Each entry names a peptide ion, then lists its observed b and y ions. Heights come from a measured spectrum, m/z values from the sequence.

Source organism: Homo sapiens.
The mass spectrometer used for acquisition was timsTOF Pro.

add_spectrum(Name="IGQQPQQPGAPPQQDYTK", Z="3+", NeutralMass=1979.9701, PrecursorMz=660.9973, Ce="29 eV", mz=np.array([427.230, 440.214, 488.740, 524.283, 526.251, 601.296, 652.341, 654.309, 729.355, 777.881, 780.400, 782.368, 879.421, 934.450, 934.474, 976.473, 1005.511, 1047.510, 1104.532, 1201.585]), intensity=np.array([22, 45, 100, 20, 23, 61, 56, 20, 27, 41, 52, 14, 4, 29, 14, 44, 62, 10, 23, 20]), ann=["b4+", "y7++", "y8++", "b5+", "y4+", "y11++", "b6+", "y5+", "y13++", "y14++", "b7+", "y6+", "y7+", "y17++", "b9+", "y8+", "b10+", "y9+", "y10+", "y11+"])

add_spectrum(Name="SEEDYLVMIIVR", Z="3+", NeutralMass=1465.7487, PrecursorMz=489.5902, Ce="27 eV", mz=np.array([387.271, 500.355, 631.396, 1006.612]), intensity=np.array([67, 100, 40, 80]), ann=["y3+", "y4+", "y5+", "y8+"])

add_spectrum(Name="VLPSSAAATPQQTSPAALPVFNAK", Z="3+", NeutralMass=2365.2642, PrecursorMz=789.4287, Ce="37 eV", mz=np.array([213.160, 240.134, 310.213, 332.193, 338.195, 397.245, 430.255, 479.261, 484.277, 514.300, 555.314, 557.816, 578.330, 608.340, 626.351, 672.370, 675.382, 697.388, 736.399, 784.925, 788.466, 798.436, 835.449, 859.504, 870.968, 895.488, 930.541, 942.005, 985.521, 1023.547, 1027.594, 1077.563, 1114.625, 1215.673, 1252.653, 1343.732]), intensity=np.array([41, 46, 45, 24, 38, 24, 38, 29, 16, 71, 4, 28, 13, 30, 24, 58, 100, 27, 16, 42, 39, 28, 27, 24, 23, 15, 32, 4, 27, 5, 56, 27, 11, 22, 12, 9]), ann=["b2+", "y4++", "b3+", "y3+", "y6++", "b4+", "y8++", "y4+", "b5+", "y10++", "b6+", "y11++", "y5+", "y12++", "b7+", "y13++", "y6+", "b8+", "y14++", "y15++", "y7+", "b9+", "y16++", "y8+", "y17++", "b10+", "y9+", "y19++", "y20++", "b11+", "y10+", "y22++", "y11+", "y12+", "b13+", "y13+"])

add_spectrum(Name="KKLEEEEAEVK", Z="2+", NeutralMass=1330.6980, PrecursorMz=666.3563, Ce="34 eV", mz=np.array([246.181, 370.281, 446.261, 575.304, 628.366, 704.346, 757.409, 833.389, 886.452, 957.489, 962.431, 1075.515, 1086.531, 1185.600, 1203.610]), intensity=np.array([80, 50, 37, 69, 52, 57, 40, 56, 48, 100, 42, 69, 50, 26, 15]), ann=["y2+", "b3+", "y4+", "y5+", "b5+", "y6+", "b6+", "y7+", "b7+", "b8+", "y8+", "y9+", "b9+", "b10+", "y10+"])